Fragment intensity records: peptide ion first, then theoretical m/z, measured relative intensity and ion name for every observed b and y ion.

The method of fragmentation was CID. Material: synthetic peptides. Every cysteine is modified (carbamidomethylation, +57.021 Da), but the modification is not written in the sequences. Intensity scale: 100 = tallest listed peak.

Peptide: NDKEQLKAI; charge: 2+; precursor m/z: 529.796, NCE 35
- 203.139 16 y2
- 230.077 7 b2
- 244.111 1 b4^2
- 331.234 17 y3
- 351.213 2 y6^2
- 358.172 6 b3
- 364.682 1 b6^2
- 415.261 37 y7^2
- 428.730 23 b7^2
- 444.318 11 y4
- 464.248 100 b8^2
- 472.774 8 y8^2
- 487.215 11 b4
- 572.377 7 y5
- 615.273 12 b5
- 701.419 18 y6
- 728.357 49 b6
- 829.514 13 y7
- 856.452 28 b7
- 927.489 12 b8

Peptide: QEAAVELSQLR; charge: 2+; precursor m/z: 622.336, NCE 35
- 258.108 8 b2
- 288.203 12 y2
- 329.146 4 b3
- 400.183 8 b4
- 416.262 15 y3
- 493.785 8 y9^2
- 499.251 31 b5
- 503.294 46 y4
- 558.306 8 y10^2
- 616.378 50 y5
- 741.378 15 b7
- 745.420 100 y6
- 828.410 8 b8
- 844.489 50 y7
- 915.526 12 y8
- 956.468 4 b9
- 986.563 19 y9
- 1069.552 4 b10

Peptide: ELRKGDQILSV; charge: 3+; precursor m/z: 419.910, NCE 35
- 205.118 16 y2
- 318.202 1 y3
- 399.235 11 b3
- 470.764 4 b8^2
- 527.330 61 b4
- 570.822 100 b10^2

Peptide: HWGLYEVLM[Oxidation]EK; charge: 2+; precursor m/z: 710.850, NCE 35
- 276.155 1 y2
- 324.146 53 b2
- 381.167 4 b3
- 423.191 5 y3
- 494.251 8 b4
- 520.770 1 y8^2
- 536.275 11 y4
- 635.343 11 y5
- 637.797 1 b10^2
- 642.321 26 y10^2
- 657.314 7 b5
- 764.386 11 y6
- 786.357 7 b6
- 885.425 9 b7
- 927.449 27 y7
- 998.509 9 b8
- 1040.533 9 y8
- 1097.555 100 y9
- 1145.545 7 b9
- 1274.587 7 b10
- 1283.634 22 y10

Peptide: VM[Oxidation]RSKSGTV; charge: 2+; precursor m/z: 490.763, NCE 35
- 403.212 14 b3
- 432.224 71 b8^2
- 441.229 100 y8^2
- 578.314 10 y6
- 618.339 10 b5
- 705.371 5 b6
- 734.416 5 y7
- 762.393 5 b7
- 863.440 5 b8

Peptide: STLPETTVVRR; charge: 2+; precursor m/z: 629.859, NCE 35
- 366.230 29 y6^2
- 430.288 6 y3
- 479.277 100 y8^2
- 528.266 2 b5
- 529.357 4 y4
- 535.819 26 y9^2
- 586.343 3 y10^2
- 731.452 10 y6
- 860.495 3 y7
- 957.548 17 y8
- 1084.600 19 b10

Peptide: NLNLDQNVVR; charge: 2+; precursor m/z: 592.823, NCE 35
- 175.119 6 y1
- 228.134 33 b2
- 274.187 22 y2
- 342.177 16 b3
- 373.256 6 y3
- 455.261 25 b4
- 479.259 18 y8^2
- 487.299 14 y4
- 535.801 15 y9^2
- 570.288 11 b5
- 615.357 18 y5
- 698.347 6 b6
- 730.384 65 y6
- 812.390 2 b7
- 843.468 44 y7
- 911.458 11 b8
- 957.511 100 y8
- 1010.527 11 b9

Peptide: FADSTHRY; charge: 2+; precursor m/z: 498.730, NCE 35
- 182.081 21 y1
- 219.113 15 b2
- 332.164 13 y5^2
- 334.140 23 b3
- 338.182 21 y2
- 389.678 34 y6^2
- 408.193 100 b7^2
- 421.172 11 b4
- 425.196 30 y7^2
- 475.241 40 y3
- 522.219 4 b5
- 576.289 17 y4
- 659.278 9 b6
- 663.321 32 y5
- 778.348 38 y6
- 815.379 6 b7
- 849.385 6 y7

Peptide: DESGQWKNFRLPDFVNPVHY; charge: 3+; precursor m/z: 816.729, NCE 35
- 319.140 17 y2
- 473.207 1 b8^2
- 515.261 5 y4
- 517.189 2 b5
- 544.264 1 y9^2
- 624.791 4 b10^2
- 629.304 3 y5
- 678.857 2 y11^2
- 681.333 7 b11^2
- 703.268 5 b6
- 728.373 2 y6
- 729.860 4 b12^2
- 752.391 5 y12^2
- 787.373 25 b13^2
- 809.412 1 y13^2
- 831.363 1 b7
- 860.908 6 b14^2
- 873.460 4 y14^2
- 875.441 12 y7
- 910.442 13 b15^2
- 945.406 3 b8
- 966.499 8 y15^2
- 967.463 50 b16^2
- 990.468 2 y8
- 1015.990 8 b17^2
- 1030.529 1 y16^2
- 1059.039 4 y17^2
- 1065.524 100 b18^2
- 1087.521 5 y9
- 1092.474 2 b9
- 1102.555 6 y18^2
- 1134.053 2 b19^2
- 1200.605 2 y10
- 1248.576 1 b10
- 1361.660 2 b11

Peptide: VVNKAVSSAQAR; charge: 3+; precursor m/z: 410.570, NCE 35
- 175.119 3 y1
- 187.611 1 y3^2
- 199.144 15 b2
- 223.130 2 y4^2
- 246.156 5 y2
- 266.646 7 y5^2
- 306.197 9 b6^2
- 310.162 15 y6^2
- 313.187 1 b3
- 349.713 4 b7^2
- 359.696 1 y7^2
- 374.215 18 y3
- 393.229 4 b8^2
- 395.214 2 y8^2
- 428.748 6 b9^2
- 441.282 2 b4
- 445.252 13 y4
- 459.262 2 y9^2
- 492.777 4 b10^2
- 512.319 5 b5
- 516.283 100 y10^2
- 528.296 2 b11^2
- 532.284 12 y5
- 565.817 18 y11^2
- 611.388 13 b6
- 619.316 12 y6
- 698.420 4 b7
- 785.452 1 b8
- 789.421 2 y8

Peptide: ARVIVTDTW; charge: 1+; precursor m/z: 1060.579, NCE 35
- 440.298 2 b4
- 522.219 3 y4
- 539.366 2 b5
- 640.414 2 b6
- 755.441 100 b7
- 856.489 5 b8

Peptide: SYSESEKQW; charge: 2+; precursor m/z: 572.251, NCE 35
- 205.097 38 y1
- 251.103 35 b2
- 333.156 10 y2
- 338.135 12 b3
- 339.166 2 y5^2
- 447.204 12 y7^2
- 461.251 25 y3
- 467.177 9 b4
- 470.206 9 b8^2
- 528.735 4 y8^2
- 554.209 38 b5
- 590.293 14 y4
- 677.325 39 y5
- 683.252 11 b6
- 806.368 16 y6
- 811.347 16 b7
- 893.400 99 y7
- 939.405 100 b8

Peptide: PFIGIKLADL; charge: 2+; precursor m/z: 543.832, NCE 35
- 245.128 58 b2
- 247.129 8 y2
- 318.166 2 y3
- 358.213 20 b3
- 385.252 2 b7^2
- 415.234 10 b4
- 420.771 3 b8^2
- 421.771 3 y8^2
- 431.250 6 y4
- 478.284 57 b9^2
- 495.305 2 y9^2
- 528.318 18 b5
- 559.345 22 y5
- 656.413 5 b6
- 672.429 12 y6
- 729.451 85 y7
- 769.497 7 b7
- 840.534 18 b8
- 842.535 100 y8
- 955.561 12 b9
- 989.603 13 y9

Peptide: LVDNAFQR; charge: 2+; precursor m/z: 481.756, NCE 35
- 175.119 6 y1
- 213.160 23 b2
- 303.178 7 y2
- 328.187 6 b3
- 375.680 2 y6^2
- 425.214 5 y7^2
- 442.230 3 b4
- 450.246 25 y3
- 513.267 8 b5
- 521.283 6 y4
- 635.326 10 y5
- 660.335 2 b6
- 750.353 100 y6
- 788.394 4 b7
- 849.421 3 y7